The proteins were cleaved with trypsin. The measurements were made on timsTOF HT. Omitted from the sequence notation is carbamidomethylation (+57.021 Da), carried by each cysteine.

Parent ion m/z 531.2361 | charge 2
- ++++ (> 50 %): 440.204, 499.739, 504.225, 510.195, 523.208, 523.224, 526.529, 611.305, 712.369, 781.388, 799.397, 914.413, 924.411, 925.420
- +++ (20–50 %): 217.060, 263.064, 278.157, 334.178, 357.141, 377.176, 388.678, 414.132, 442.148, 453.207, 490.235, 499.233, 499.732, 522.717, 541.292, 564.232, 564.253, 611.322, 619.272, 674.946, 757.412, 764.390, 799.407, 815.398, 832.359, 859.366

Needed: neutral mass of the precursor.
From (m/z − 1.00728) × 2 we get 1060.458 Da.

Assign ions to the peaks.
y2 (278.157), y5 (611.322), y6 (712.369), y7 (799.397), y8 (914.413), y7-H2O (781.388), precursor-CH4SO++ (499.233), precursor-NH3++ (522.717), precursor-CH4SO++ M+1 (499.732)

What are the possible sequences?
M[+15.9949]DSTAVYMK (confidence 99%)

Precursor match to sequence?
+0.7 ppm, based on a calculated m/z of 531.2357.